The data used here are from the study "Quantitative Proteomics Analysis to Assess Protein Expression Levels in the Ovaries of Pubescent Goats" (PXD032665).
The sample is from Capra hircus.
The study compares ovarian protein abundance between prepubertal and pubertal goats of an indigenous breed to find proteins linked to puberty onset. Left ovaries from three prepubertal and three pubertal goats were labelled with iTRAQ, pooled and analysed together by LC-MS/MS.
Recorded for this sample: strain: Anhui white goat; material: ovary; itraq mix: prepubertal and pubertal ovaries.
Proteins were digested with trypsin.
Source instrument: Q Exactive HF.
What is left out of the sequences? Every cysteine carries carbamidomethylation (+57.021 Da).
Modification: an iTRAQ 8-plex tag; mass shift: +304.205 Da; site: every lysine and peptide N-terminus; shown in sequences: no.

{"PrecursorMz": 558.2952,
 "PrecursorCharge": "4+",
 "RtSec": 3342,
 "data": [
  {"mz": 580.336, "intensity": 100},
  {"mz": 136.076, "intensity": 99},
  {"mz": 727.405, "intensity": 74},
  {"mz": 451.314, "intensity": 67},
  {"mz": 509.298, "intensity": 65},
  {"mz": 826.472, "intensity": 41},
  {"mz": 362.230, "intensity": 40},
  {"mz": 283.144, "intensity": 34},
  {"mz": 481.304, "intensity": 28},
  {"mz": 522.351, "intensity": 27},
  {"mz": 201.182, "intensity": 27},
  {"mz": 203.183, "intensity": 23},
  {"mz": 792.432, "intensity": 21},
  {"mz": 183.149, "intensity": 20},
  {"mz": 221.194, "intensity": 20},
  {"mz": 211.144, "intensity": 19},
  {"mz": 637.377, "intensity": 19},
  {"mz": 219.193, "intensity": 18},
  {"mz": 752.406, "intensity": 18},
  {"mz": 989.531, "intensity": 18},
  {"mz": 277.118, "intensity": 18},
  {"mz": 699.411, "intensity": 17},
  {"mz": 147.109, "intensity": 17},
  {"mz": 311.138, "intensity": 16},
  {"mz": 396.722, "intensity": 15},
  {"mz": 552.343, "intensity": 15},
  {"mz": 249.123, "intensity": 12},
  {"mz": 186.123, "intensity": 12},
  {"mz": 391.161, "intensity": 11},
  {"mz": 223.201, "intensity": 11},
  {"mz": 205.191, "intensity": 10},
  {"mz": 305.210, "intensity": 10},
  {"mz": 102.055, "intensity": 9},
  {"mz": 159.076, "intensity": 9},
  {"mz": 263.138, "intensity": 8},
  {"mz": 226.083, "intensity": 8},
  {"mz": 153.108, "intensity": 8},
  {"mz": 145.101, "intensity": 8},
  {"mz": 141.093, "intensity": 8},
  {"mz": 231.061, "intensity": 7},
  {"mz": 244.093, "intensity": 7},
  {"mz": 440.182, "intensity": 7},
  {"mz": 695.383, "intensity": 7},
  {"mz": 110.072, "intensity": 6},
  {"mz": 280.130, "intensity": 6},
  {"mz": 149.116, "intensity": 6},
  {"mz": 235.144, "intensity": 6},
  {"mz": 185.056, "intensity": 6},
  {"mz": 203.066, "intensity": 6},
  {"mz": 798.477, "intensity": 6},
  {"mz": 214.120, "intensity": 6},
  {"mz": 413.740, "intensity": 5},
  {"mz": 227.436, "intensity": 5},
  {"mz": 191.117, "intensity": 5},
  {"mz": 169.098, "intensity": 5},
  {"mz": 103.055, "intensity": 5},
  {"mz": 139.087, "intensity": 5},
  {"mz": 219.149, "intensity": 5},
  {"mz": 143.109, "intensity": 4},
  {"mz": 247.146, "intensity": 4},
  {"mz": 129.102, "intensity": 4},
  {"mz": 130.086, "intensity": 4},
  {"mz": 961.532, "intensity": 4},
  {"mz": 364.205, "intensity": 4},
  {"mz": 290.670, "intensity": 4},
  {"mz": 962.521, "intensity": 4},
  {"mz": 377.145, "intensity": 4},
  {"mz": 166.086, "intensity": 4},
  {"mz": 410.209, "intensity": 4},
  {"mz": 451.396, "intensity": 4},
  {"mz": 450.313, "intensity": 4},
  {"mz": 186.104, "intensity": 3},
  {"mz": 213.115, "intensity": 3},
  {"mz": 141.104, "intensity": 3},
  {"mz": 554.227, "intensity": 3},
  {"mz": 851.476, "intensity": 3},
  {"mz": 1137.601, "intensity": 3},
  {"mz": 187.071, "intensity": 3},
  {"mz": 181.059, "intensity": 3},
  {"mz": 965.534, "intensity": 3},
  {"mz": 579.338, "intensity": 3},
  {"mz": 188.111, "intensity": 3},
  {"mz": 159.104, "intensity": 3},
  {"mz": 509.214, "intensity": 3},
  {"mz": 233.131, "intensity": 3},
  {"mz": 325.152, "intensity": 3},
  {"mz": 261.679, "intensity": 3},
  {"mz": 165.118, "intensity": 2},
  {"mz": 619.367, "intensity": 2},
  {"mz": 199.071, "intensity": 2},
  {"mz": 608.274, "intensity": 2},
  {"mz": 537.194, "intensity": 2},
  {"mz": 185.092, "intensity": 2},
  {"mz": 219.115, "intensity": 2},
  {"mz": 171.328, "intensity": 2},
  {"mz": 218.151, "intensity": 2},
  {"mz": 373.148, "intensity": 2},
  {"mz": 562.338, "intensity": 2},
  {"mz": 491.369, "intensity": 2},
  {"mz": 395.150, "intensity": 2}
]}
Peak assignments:
102.06	imm. E
136.08	imm. Y
159.08	int. DA-28
187.07	int. DA
203.07	int. DD-28
226.08	int. EN-18
231.06	int. DD
235.14	int. VY-28
244.09	int. EN
249.12	int. FE-28
261.68	y2^2
263.14	int. VY
277.12	int. FE
283.14	int. YF-28
305.21	cleaved tag
311.14	int. YF
362.23	b1
373.15	int. FEN-18
391.16	int. FEN
440.18	int. YFE
451.31	y1
481.30	a2
509.30	b2
522.35	y2
552.34	a3
580.34	b3
619.37	y3-18
637.38	y3
699.41	a4
727.41	b4
752.41	y4
798.48	a5
826.47	b5
851.48	y5
961.53	a6
989.53	b6
Call: GFAFVYFENVDDAK, secure
PTMs: only the fixed ones
Chemical formula: C91[13C]14H152N22[15N]2O29
Precursor error: -2.3 ppm
Share of listed intensity explained: 66%
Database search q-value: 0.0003